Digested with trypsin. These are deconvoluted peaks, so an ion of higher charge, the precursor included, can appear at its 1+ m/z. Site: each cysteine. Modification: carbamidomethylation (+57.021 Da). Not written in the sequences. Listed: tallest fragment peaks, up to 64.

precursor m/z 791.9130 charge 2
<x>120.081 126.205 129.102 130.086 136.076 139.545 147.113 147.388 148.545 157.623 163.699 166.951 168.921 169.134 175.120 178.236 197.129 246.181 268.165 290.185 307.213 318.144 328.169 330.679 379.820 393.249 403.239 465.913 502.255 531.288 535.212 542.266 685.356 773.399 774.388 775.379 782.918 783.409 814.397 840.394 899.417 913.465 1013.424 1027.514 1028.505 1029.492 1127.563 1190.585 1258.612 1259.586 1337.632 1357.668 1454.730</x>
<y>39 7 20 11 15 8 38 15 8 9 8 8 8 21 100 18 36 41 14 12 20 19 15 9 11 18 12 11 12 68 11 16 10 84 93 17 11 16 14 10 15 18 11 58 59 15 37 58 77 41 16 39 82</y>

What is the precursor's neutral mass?
The neutral mass is 1581.811 Da, from (m/z − 1.00728) × 2.

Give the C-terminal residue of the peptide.
K, that is, lysine.

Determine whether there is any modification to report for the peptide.
No, there is none to report.

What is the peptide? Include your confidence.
{"KPVMVDVEEYFVK": "secure, 99%"}

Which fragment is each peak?
147.113 y1
246.181 y2
393.249 y3
685.356 y5
814.397 y6
913.465 y7
1028.505 y8
1127.563 y9
1258.612 y10
1357.668 y11
1454.730 y12
1027.514 b9
1190.585 b10
1337.632 b11
129.102 y1-H2O
130.086 y1-NH3
307.213 b3-H2O
782.918 p-H2O^2
783.409 p-NH3^2
169.134 internal PV-CO
197.129 internal PV
328.169 internal PVM
542.266 internal PVMVD
120.081 imm(F)
136.076 imm(Y)

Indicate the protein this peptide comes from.
SFRICE_013274 (SFRICE_013274, A0A2H1WMB0, Spodoptera frugiperda), residues 1391 to 1403; number of other genes with the same peptide: 2.